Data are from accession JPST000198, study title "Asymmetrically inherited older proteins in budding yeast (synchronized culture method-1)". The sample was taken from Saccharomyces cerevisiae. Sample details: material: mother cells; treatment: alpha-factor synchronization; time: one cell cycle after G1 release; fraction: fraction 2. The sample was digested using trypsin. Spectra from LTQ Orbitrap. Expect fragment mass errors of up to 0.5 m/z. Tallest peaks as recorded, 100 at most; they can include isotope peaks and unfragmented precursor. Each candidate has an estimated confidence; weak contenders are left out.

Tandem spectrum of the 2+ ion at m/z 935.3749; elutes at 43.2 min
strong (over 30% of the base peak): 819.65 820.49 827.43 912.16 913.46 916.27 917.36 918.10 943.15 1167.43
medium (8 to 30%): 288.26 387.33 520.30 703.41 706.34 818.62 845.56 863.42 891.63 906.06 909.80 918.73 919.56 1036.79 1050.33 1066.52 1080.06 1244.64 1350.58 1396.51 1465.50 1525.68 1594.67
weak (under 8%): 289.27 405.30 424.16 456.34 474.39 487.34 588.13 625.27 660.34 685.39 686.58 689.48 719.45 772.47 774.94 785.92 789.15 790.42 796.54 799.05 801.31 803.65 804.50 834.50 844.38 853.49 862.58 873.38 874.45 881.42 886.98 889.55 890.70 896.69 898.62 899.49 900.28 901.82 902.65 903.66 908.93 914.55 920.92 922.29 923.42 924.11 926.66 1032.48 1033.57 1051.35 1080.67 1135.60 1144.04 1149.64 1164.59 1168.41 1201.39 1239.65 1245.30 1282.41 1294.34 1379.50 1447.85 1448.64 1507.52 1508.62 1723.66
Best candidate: SEKENDTMDNWDEEK
Conf.: confident, 99%
Elemental formula: C75H112N20O34S
Calculated monoisotopic mass: 1868.7371 Da
Matched intensity: 33%
Bond coverage: 12 of 14
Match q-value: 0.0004
Measured neutral mass: 1868.735 Da
Peak assignments:
820.49	y6
827.43	y13++
1167.43	y9
1050.33	b9
1066.52	y8
818.62	y13-H2O++
1465.50	b12
703.41	b6
1525.68	y12
1396.51	y11
706.34	y5
387.33	y3-H2O
520.30	y4
1594.67	b13
1350.58	b11
1723.66	b14
1282.41	y10
1448.64	b12-NH3
1032.48	b9-H2O
685.39	b6-H2O
1507.52	y12-H2O
456.34	b4-H2O
1379.50	y11-NH3
405.30	y3
474.39	b4
1164.59	b10
1168.41	y9 13C
1051.35	b9 13C